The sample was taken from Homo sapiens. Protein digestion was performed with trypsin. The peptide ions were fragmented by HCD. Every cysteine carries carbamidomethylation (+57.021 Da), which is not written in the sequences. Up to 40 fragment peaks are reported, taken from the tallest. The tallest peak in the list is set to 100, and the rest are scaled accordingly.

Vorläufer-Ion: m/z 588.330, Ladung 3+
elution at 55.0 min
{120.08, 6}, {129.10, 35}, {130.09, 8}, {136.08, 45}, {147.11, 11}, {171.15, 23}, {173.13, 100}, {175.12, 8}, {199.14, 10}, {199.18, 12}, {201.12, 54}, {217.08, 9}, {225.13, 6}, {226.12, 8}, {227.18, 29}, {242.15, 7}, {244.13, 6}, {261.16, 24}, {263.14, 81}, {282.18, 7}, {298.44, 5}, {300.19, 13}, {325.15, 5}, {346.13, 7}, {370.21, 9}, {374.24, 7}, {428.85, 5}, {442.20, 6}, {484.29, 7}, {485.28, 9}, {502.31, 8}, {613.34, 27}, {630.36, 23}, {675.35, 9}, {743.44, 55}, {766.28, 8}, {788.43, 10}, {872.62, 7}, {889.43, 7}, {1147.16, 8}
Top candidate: SLVVTNEYLLQQLNK isolated at M+1
Probability correct: 50%
Could also be: SLVVTN(deam)EYLLQQLNK (confidence 40%)
Either deamidation, or the instrument picked a heavier isotope.
Taxon: Homo sapiens
Annotation (best match): [(147.11, "y1"), (261.16, "y2"), (374.24, "y3"), (502.31, "y4"), (630.36, "y5"), (743.44, "y6"), (201.12, "b2"), (300.19, "b3"), (129.10, "y1-18"), (130.09, "y1-17"), (244.13, "y2-17"), (484.29, "y4-18"), (485.28, "y4-17"), (613.34, "y5-17"), (282.18, "b3-18"), (889.43, "b8-17"), (173.13, "a2"), (171.15, "int. VV-28"), (199.14, "int. VV"), (199.18, "int. LL-28"), (227.18, "int. LL"), (242.15, "int. LQ"), (370.21, "int. LQQ"), (136.08, "Imm-Y")]